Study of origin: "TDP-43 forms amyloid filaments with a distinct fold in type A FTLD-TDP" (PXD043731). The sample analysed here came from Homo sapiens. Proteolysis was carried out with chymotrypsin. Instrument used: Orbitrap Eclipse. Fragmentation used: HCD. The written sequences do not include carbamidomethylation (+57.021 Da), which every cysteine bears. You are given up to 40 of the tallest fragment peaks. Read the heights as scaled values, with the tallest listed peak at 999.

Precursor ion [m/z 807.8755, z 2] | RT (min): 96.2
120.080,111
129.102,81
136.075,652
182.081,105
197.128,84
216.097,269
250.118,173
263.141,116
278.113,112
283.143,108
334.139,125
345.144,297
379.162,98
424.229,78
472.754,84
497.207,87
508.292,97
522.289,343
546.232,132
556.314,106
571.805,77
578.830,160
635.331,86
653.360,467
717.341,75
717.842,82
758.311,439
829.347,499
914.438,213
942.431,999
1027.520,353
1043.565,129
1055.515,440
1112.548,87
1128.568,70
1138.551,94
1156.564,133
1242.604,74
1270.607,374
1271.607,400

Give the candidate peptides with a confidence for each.
[Gln->pyro-Glu]-QRDYPDALITNYY 0.99

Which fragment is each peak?
182.081 is y1, 345.144 is y2, 546.232 is b4, 758.311 is b6, 829.347 is b7, 942.431 is b8, 1055.515 is b9, 1156.564 is b10, 1270.607 is b11, 717.341 is b12^2, 1138.551 is b10-H2O, 914.438 is a8, 1027.520 is a9, 1128.568 is a10, 1242.604 is a11, 216.097 is int TN, 250.118 is int NY-CO, 278.113 is int NY, 379.162 is int TNY, 136.075 is Imm-Y, 717.842 is b12^2 isotope, 1271.607 is b11 isotope

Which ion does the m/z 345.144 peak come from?
The ion observed at m/z 345.144 is y2. It represents the last 2 residues (YY), charge 1+.

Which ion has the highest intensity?
mz=942.431; ion=b8; description=the first 8 residues (QRDYPDAL), charge 1+

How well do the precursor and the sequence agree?
The error is +0.2 ppm, given a calculated m/z of 807.8754.

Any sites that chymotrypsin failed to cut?
The chain stayed uncut after L8 and Y12, which makes 2.